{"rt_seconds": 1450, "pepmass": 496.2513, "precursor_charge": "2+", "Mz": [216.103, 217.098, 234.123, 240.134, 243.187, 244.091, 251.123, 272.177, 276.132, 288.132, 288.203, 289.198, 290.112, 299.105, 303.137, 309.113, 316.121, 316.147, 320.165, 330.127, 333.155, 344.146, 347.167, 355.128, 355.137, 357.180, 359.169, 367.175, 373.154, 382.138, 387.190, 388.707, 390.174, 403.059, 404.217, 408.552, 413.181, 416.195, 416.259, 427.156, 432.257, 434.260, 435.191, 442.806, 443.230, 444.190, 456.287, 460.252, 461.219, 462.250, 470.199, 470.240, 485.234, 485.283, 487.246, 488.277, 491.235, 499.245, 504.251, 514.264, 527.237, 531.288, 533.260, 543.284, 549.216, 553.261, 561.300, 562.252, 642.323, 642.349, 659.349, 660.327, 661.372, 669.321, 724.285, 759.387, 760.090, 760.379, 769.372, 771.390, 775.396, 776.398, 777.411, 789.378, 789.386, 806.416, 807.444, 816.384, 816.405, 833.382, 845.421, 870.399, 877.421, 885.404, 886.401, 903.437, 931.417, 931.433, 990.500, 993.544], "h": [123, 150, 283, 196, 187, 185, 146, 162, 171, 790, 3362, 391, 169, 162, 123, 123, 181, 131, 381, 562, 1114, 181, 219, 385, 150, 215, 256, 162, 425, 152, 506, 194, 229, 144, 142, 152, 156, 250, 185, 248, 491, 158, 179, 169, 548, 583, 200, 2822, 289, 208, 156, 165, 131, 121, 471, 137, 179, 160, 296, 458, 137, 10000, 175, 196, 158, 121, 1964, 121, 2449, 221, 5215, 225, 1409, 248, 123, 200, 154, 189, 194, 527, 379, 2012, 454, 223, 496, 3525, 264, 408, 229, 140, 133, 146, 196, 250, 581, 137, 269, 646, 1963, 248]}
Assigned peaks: y5 (531.288), y6 (659.349), y7 (806.416), y2 (288.203), y4 (460.252), y6-17 (642.323), b3 (333.155), b4-17 (444.190), y4-17 (443.230), y7-17 (789.386), p-18^2 (487.246), y5-17 (514.264), b4 (461.219), internal NFQ (390.174), internal AGDL (357.180), internal AGD (244.091), y8-17 (903.437)
Best hit: ANFQAGDLR, 99%
Mods: none | Molecular formula: C42H66N14O14 | Mass error: -0.2 ppm | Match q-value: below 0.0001 | Taxon: Caulobacter vibrioides | Neutral mass: 990.488 Da

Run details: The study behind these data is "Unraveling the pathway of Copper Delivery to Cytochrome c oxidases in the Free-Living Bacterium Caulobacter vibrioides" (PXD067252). organism=Caulobacter vibrioides NA1000. Sample conditions: strain: NA1000; material: whole cells. The enzyme used for digestion was trypsin. Spectrometer: timsTOF Pro.